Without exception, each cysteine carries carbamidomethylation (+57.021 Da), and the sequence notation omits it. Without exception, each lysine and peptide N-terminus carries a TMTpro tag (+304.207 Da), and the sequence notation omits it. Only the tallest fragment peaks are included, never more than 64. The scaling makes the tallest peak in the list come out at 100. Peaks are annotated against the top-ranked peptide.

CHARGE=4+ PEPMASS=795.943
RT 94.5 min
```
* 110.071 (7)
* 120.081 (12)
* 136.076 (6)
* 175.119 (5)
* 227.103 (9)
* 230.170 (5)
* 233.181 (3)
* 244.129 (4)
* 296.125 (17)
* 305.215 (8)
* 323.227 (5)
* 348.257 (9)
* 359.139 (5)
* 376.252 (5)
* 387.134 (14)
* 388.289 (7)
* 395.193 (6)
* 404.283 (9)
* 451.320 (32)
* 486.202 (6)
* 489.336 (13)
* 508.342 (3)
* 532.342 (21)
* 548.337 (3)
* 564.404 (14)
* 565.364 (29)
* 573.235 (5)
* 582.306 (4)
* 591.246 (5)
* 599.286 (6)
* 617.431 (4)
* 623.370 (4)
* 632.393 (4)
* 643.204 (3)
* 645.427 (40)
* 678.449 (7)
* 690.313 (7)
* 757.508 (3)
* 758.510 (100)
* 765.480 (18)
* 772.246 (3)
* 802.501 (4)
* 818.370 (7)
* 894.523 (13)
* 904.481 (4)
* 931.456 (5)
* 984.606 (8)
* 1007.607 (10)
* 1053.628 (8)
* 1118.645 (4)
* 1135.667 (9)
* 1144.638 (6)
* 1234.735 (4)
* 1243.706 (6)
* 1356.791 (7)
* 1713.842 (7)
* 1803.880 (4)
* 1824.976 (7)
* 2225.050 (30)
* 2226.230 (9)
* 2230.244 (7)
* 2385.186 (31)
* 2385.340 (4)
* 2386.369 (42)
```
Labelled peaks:
- 227.103: internal PE
- 305.215: tag ion
- 387.134: internal PEC
- 404.283: b(1)
- 451.320: y(1)
- 486.202: internal PECV
- 532.342: b(2)
- 548.337: y(2)-17
- 565.364: y(2)
- 591.246: internal PSTM(+15.99)SA
- 599.286: internal PECVL
- 617.431: a(3)
- 645.427: b(3)
- 678.449: y(3)
- 758.510: b(4)
- 765.480: y(4)
- 894.523: y(5)
- 904.481: y(14)-17^2
- 984.606: b(6)
- 1007.607: y(6)
- 1118.645: y(7)-17
- 1135.667: y(7)
- 1144.638: b(7)
- 1234.735: y(8)
- 1243.706: b(8)
- 1356.791: b(9)
- 1824.976: y(14)
Sequence: VQILPECVLPSTM(+15.99)SAVQLESLNK [99%]
Elemental formula: C127[13C]14H240N30[15N]4O43S2
Backbone bonds with an ion: 16 of 22
Protein's organism: Rattus norvegicus

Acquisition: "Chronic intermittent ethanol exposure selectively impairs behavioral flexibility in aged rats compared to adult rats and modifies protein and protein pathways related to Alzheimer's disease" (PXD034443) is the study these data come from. The sample comes from Rattus norvegicus. Sample conditions: material: hippocampus; time: aged (70 weeks old at start); tmt mix: ethanol gavage and water gavage rats; fraction: 9. The digestion used trypsin. The spectra were recorded on Q Exactive HF.